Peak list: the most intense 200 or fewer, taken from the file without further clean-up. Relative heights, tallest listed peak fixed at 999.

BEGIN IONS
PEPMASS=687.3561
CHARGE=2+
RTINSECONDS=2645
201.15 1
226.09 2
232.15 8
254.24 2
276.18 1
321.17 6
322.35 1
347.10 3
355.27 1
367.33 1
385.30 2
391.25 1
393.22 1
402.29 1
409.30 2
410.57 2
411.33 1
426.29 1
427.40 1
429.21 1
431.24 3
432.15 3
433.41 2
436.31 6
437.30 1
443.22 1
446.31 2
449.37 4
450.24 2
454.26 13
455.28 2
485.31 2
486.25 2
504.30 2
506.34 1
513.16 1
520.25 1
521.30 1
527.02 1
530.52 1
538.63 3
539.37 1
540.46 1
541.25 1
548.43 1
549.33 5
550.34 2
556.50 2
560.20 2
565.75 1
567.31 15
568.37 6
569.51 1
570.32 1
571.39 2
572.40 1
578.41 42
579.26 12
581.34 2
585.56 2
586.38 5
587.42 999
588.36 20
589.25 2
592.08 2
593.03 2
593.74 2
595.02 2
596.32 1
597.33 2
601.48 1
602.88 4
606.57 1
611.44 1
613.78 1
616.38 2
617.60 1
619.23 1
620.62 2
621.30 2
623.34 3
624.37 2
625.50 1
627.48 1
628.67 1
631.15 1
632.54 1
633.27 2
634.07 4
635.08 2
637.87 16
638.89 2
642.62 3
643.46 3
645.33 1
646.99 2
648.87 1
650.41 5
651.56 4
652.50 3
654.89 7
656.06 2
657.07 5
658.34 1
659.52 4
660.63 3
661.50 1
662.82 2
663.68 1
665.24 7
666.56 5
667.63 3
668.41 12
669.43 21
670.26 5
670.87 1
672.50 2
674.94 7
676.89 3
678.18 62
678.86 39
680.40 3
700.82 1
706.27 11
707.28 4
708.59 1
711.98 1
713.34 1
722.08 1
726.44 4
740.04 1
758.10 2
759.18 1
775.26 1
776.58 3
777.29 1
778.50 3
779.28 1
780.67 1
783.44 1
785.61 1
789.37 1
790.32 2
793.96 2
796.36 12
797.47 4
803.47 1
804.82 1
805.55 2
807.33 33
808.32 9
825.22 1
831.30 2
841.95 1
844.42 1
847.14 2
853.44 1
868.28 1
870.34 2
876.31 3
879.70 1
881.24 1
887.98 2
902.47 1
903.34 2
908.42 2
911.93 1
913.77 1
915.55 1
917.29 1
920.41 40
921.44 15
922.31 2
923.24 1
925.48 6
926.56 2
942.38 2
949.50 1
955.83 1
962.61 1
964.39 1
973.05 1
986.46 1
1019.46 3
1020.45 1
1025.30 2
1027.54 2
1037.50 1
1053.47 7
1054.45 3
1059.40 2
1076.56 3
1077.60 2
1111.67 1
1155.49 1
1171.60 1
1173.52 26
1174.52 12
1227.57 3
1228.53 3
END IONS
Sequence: VTPGVLTQEQC(+71.04)K
Assignment confidence: 70%
Also possible: other - 30%
Assigned peaks: 807.33: y6, 920.41: y7, 1173.52: y10, 587.42: y10^2, 678.18: precursor-H2O^2, 808.32: y6 13C, 921.44: y7 13C, 1174.52: y10 13C

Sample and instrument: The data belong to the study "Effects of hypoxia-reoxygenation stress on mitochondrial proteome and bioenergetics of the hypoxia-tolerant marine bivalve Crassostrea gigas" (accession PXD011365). The biological material was derived from Magallana gigas. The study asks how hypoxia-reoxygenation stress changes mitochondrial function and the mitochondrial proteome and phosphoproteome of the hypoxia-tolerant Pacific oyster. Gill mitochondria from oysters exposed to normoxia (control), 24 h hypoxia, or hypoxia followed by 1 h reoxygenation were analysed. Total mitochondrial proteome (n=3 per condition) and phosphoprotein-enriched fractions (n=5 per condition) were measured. Experimental condition: material: gill mitochondria; extract: phosphoprotein-enriched mitochondrial proteins. The peptides result from digestion with trypsin. The spectra were recorded with CID fragmentation. Fragments were measured at unit resolution, so match them within 0.5 m/z.